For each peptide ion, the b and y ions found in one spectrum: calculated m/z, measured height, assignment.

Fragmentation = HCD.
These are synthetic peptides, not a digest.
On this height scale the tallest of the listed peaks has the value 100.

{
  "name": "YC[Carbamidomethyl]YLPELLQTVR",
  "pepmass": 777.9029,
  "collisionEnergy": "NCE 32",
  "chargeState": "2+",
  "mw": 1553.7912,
  "peak_list": [[175.119,3,"y(1)"],[274.187,1,"y(2)"],[324.101,55,"b(2)"],[375.235,2,"y(3)"],[478.282,5,"y(8)(2+)"],[487.165,26,"b(3)"],[503.294,3,"y(4)"],[534.824,1,"y(9)(2+)"],[600.249,1,"b(4)"],[616.378,4,"y(5)"],[729.462,6,"y(6)"],[858.504,3,"y(7)"],[955.557,100,"y(8)"],[1068.641,14,"y(9)"],[1231.704,20,"y(10)"],[1391.735,1,"y(11)"]]
}

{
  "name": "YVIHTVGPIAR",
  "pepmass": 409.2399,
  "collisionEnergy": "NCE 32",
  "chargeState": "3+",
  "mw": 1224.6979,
  "peak_list": [[175.119,80,"y(1)"],[228.650,29,"y(4)(2+)"],[246.156,26,"y(2)"],[257.161,6,"y(5)(2+)"],[263.139,15,"b(2)"],[307.668,6,"b(5)(2+)"],[357.219,27,"y(7)(2+)"],[359.240,36,"y(3)"],[425.748,42,"y(8)(2+)"],[456.293,32,"y(4)"],[513.314,100,"y(5)"],[612.383,48,"y(6)"],[614.330,10,"b(5)"],[713.430,99,"y(7)"],[770.420,5,"b(7)"],[850.489,14,"y(8)"]]
}

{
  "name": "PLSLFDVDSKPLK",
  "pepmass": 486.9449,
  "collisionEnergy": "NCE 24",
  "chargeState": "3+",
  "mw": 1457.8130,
  "peak_list": [[147.113,11,"y(1)"],[211.144,30,"b(2)"],[260.197,1,"y(2)"],[286.692,26,"y(5)(2+)"],[298.176,9,"b(3)"],[344.205,8,"y(6)(2+)"],[357.250,19,"y(3)"],[393.740,36,"y(7)(2+)"],[411.260,14,"b(4)"],[451.253,5,"y(8)(2+)"],[485.345,4,"y(4)"],[524.787,23,"y(9)(2+)"],[558.329,8,"b(5)"],[572.377,17,"y(5)"],[581.329,11,"y(10)(2+)"],[600.319,1,"b(11)(2+)"],[624.845,100,"y(11)(2+)"],[656.861,2,"b(12)(2+)"],[673.356,49,"b(6)"],[681.387,34,"y(12)(2+)"],[687.404,44,"y(6)"],[772.424,3,"b(7)"],[786.472,9,"y(7)"],[887.451,6,"b(8)"],[901.499,12,"y(8)"],[974.483,1,"b(9)"],[1048.567,8,"y(9)"],[1102.578,1,"b(10)"],[1161.651,1,"y(10)"]]
}

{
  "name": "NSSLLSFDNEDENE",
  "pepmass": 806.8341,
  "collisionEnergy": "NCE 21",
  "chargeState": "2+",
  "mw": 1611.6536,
  "peak_list": [[148.060,100,"y(1)"],[202.082,24,"b(2)"],[262.103,70,"y(2)"],[289.114,13,"b(3)"],[391.146,12,"y(3)"],[506.173,18,"y(4)"],[515.282,90,"b(5)"],[602.314,29,"b(6)"],[635.216,9,"y(5)"],[749.258,15,"y(6)"],[749.383,13,"b(7)"],[864.410,7,"b(8)"],[978.453,6,"b(9)"],[1011.354,35,"y(8)"],[1098.386,78,"y(9)"],[1107.495,20,"b(10)"],[1211.470,27,"y(10)"],[1222.522,13,"b(11)"],[1324.554,6,"y(11)"],[1351.565,25,"b(12)"],[1465.608,9,"b(13)"]]
}